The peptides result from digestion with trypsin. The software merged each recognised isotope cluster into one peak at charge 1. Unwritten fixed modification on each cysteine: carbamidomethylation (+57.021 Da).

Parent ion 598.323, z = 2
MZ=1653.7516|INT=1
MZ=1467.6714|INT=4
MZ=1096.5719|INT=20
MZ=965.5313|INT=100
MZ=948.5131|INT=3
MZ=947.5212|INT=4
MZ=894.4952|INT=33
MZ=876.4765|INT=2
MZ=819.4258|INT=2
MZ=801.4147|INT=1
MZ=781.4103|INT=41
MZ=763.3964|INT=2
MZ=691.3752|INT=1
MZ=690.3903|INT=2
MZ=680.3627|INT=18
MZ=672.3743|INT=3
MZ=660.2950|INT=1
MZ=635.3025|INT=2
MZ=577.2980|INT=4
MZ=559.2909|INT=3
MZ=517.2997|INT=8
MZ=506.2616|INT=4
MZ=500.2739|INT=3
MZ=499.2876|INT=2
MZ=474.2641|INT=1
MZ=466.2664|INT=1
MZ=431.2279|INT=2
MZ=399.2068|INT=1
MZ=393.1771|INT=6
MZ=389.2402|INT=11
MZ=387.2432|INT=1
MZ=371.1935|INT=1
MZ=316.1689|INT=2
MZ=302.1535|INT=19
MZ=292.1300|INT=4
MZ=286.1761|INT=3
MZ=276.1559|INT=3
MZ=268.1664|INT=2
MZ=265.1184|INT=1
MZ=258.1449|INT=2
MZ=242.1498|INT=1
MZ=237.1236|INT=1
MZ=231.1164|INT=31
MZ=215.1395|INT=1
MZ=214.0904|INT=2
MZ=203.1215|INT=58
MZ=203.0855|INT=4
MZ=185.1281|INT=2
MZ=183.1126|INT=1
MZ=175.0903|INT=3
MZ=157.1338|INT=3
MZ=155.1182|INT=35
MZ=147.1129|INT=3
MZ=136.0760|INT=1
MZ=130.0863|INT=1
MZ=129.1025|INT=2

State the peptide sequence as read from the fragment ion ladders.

The precursor at m/z 598.323 with charge 2+ has a neutral mass of 1194.631 Da.

Beginning at water plus a proton (19.018), read the y ions from the C-terminus:
y1 147.1129: +128.0951 = K
y2 276.1559: +129.0430 = E
y3 389.2402: +113.0843 = L/I
y4 517.2997: +128.0595 = Q
y5 680.3627: +163.0630 = Y
y6 781.4103: +101.0476 = T
y7 894.4952: +113.0849 = L/I
y8 965.5313: +71.0361 = A
y9 1096.5719: +131.0406 = M
Beyond the last y ion, up to the whole peptide (MH+): 99.07 = V

b ions: N-terminus first, starting mass one proton (1.007):
b2 231.1164: +230.1091 = a gap that may be E + T, or M + V (this step gives no order)
b3 302.1535: +71.0371 = A

The spectrum matches VMALTYQLEK, whose calculated mass is 1194.632 Da. Caveat: nothing in these steps tells L from I.

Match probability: 0.99
Annotation:
y1-H2O: 129.10
y1-NH3: 130.09
immonium Y: 136.08
y1: 147.11
internal AL-CO: 157.13
internal MA-CO: 175.09
internal AL: 185.13
internal MA: 203.09
a2: 203.12
internal LT: 215.14
b2: 231.12
internal TY-CO: 237.12
internal QL: 242.15
y2-H2O: 258.14
internal TY: 265.12
internal ALT-H2O: 268.17
y2: 276.16
internal ALT: 286.18
internal YQ: 292.13
b3: 302.15
internal MAL: 316.17
internal QLE: 371.19
y3: 389.24
internal TYQ: 393.18
y8-H2O 2+: 474.26
y4-H2O: 499.29
y4-NH3: 500.27
internal LTYQ: 506.26
y4: 517.30
y5: 680.36
y6-H2O: 763.40
y6: 781.41
y7-H2O: 876.48
y7: 894.50
y8-H2O: 947.52
y8-NH3: 948.51
y8: 965.53
y9: 1096.57